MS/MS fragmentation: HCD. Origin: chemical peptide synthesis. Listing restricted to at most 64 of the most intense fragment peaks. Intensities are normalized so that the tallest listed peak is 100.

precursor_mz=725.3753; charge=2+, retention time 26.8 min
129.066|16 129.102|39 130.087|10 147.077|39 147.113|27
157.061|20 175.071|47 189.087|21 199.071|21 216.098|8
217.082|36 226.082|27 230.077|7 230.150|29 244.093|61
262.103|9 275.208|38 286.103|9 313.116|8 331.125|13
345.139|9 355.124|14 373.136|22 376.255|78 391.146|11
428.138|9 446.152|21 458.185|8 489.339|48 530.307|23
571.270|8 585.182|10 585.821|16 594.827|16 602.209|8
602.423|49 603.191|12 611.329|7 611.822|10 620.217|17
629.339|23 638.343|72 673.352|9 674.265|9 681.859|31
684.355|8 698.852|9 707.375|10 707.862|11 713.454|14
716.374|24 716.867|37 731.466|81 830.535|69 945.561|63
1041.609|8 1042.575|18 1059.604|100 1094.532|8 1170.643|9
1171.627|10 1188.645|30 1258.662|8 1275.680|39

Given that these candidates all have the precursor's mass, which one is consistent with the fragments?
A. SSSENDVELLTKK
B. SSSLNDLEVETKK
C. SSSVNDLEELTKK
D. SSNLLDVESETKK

Option A, SSSENDVELLTKK.

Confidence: 99%
Assigned peaks: {"y1": 147.113, "y2": 275.208, "y3": 376.255, "y4": 489.339, "y5": 602.423, "y6": 731.466, "y7": 830.535, "y8": 945.561, "y9": 1059.604, "y9 2+": 530.307, "y10": 1188.645, "y10 2+": 594.827, "y11": 1275.680, "y11 2+": 638.343, "y12 2+": 681.859, "b2": 175.071, "b3": 262.103, "b4": 391.146, "b6": 620.217, "y1-H2O": 129.102, "y1-NH3": 130.087, "y6-H2O": 713.454, "y9-NH3": 1042.575, "y10-H2O": 1170.643, "y10-NH3": 1171.627, "y10-H2O 2+": 585.821, "y11-NH3": 1258.662, "y11-H2O 2+": 629.339, "y12-NH3 2+": 673.352, "b2-H2O": 157.061, "b3-H2O": 244.093, "b4-H2O": 373.136, "b6-H2O": 602.209, "b6-NH3": 603.191, "a2": 147.077, "prec-H2O 2+": 716.374, "prec-NH3 2+": 716.867, "int SE-CO": 189.087, "int SE-H2O": 199.071, "int SE": 217.082, "int ND": 230.077, "int TK": 230.150, "int SEN-H2O": 313.116, "int SEN": 331.125, "int SEND": 446.152, "int ENDV": 458.185}